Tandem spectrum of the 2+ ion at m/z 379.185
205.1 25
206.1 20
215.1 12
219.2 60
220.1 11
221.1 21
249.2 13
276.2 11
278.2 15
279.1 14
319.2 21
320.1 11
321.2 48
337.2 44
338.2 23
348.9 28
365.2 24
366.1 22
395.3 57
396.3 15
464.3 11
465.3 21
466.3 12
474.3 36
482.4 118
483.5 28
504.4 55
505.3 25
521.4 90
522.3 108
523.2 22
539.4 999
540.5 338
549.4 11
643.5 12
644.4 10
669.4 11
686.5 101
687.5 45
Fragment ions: 319.2 [y3] | 482.4 [y4] | 539.4 [y5] | 686.5 [y6] | 219.2 [b2] | 465.3 [y4-NH3] | 521.4 [y5-H2O] | 522.3 [y5-NH3] | 483.5 [y4 13C] | 523.2 [y5-NH3 13C] | 540.5 [y5 13C] | 687.5 [y6 13C]
What it could be: {"AFGYSGR": 0.99}
Molecular formula: C34H48N10O10
Theoretical neutral mass: 756.3555 Da
Backbone bonds with an ion: 4 of 6
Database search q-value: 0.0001
Protein: Uncharacterized protein AT4g22800 (T12H17.190, O49661)
Taxon: Arabidopsis thaliana
Measured neutral mass: 756.355 Da
Residues the ladder does not order: S5-R7

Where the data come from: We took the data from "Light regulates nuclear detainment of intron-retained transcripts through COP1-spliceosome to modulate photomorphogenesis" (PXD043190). Origin (species): Arabidopsis thaliana. Sample details: genotype: DCS4 overexpression (Flag tag); treatment: immunoprecipitation bait DCS4 (Flag tag). Digestion of the proteins employed trypsin. Fragmentation: HCD; instrument: Orbitrap Fusion. Fragment masses are of low resolution, good to about 0.5 m/z.